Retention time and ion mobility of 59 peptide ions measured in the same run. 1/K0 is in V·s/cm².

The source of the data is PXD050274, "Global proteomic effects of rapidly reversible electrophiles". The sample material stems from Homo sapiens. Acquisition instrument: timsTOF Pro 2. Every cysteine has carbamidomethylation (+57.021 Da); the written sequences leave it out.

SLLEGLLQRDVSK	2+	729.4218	37.0	1.015
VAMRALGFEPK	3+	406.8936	28.2	0.748
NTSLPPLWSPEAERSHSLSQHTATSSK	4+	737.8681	28.6	0.929
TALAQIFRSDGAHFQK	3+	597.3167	31.2	0.857
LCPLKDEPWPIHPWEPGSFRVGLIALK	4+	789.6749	44.4	1.008
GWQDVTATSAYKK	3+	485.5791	25.0	0.768
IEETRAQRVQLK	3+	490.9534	17.3	0.750
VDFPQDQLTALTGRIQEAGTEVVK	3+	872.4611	43.4	0.994
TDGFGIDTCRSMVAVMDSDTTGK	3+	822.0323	36.6	0.924
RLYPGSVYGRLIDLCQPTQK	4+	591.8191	34.4	0.841
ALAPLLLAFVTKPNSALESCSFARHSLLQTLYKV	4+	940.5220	50.4	1.080
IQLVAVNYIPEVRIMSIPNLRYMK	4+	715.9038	46.0	0.922
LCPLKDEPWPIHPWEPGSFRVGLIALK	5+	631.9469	44.5	0.942
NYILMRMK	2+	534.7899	27.9	0.869
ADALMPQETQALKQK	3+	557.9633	25.8	0.825
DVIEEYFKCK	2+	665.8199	33.0	0.971
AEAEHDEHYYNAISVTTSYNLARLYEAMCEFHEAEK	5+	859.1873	45.9	1.049
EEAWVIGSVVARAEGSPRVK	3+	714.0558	35.6	0.970
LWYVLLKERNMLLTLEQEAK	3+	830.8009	45.4	1.010
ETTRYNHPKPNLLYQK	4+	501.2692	20.4	0.805
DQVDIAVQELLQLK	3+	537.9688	49.7	0.810
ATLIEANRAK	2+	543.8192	18.0	0.864
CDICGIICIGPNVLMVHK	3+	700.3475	42.9	0.927
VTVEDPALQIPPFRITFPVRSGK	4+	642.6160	42.4	0.888
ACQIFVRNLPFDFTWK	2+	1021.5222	44.7	1.190
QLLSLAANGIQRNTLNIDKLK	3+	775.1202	35.9	1.015
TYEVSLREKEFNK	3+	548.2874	23.5	0.789
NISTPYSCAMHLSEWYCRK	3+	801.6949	35.2	0.969
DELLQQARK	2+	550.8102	19.7	0.844
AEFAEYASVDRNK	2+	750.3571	24.5	0.993
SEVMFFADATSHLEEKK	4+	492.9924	34.5	0.757
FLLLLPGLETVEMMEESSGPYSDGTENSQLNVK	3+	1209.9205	56.6	1.099
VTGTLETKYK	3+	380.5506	18.2	0.714
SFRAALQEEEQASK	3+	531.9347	24.0	0.773
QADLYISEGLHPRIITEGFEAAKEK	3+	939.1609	34.6	1.115
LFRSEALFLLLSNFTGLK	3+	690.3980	55.7	0.942
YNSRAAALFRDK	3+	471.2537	21.7	0.776
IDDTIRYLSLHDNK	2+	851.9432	28.7	1.068
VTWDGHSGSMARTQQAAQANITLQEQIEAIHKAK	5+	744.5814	31.3	0.933
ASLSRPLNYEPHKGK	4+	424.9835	18.6	0.717
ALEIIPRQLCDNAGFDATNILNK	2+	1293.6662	41.4	1.272
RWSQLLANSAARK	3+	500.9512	23.7	0.783
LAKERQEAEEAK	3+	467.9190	11.4	0.733
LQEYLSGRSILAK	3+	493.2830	29.3	0.805
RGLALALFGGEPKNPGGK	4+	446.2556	32.2	0.799
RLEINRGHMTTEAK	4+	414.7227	17.1	0.750
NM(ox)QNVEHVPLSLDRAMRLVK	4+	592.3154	32.9	0.833
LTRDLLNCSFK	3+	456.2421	28.6	0.736
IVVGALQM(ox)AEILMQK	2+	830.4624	43.1	1.114
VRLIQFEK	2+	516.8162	27.3	0.858
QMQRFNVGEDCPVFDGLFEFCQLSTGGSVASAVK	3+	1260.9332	48.7	1.029
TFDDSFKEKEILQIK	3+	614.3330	32.2	0.873
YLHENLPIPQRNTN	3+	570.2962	27.2	0.763
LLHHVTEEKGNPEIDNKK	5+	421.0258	15.4	0.733
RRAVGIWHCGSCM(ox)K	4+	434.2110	16.8	0.759
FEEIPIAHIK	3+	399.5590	31.0	0.726
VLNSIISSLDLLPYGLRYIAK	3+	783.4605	52.7	1.026
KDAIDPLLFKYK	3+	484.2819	31.9	0.797
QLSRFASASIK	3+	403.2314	23.0	0.761